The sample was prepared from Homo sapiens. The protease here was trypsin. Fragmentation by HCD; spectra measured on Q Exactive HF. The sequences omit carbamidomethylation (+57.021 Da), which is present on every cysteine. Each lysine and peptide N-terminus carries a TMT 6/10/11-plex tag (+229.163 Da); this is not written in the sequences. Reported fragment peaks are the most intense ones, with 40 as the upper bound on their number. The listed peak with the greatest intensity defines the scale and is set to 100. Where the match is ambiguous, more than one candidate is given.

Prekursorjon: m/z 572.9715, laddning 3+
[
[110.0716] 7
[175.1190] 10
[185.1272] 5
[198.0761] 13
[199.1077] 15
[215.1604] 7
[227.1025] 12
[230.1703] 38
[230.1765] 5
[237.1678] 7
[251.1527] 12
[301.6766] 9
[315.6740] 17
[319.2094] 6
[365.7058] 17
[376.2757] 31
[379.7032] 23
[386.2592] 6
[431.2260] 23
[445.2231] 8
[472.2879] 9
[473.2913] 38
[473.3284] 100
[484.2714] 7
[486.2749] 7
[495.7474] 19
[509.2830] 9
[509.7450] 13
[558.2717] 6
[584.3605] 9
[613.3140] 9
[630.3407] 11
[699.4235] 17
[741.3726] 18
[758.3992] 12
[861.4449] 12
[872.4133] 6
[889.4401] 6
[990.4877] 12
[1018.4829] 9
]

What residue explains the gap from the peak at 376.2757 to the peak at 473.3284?
Gap: 97.0527 | Match: proline (P) | Residue mass: 97.0528

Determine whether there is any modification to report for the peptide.
No, nothing to report.

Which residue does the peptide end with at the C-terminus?
Lysine, written K.

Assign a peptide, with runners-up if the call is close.
RDEQMEPEPK
Certainty: 99%

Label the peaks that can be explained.
199.1077: int EP-CO | 227.1025: int EP | 230.1703: tag ion | 237.1678: y2++ | 251.1527: b2++ | 315.6740: b3++ | 376.2757: y1+ | 379.7032: b4++ | 445.2231: b5++ | 473.3284: y2+ | 484.2714: b2-NH3+ | 509.7450: b6++ | 558.2717: b7++ | 584.3605: y3-H2O+ | 613.3140: b3-NH3+ | 630.3407: b3+ | 699.4235: y4+ | 741.3726: b4-NH3+ | 758.3992: b4+ | 861.4449: a5+ | 872.4133: b5-NH3+ | 889.4401: b5+ | 990.4877: a6+ | 1018.4829: b6+

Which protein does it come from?
Pentatricopeptide repeat-containing protein 1, mitochondrial (PTCD1, O75127), residues 118 to 127.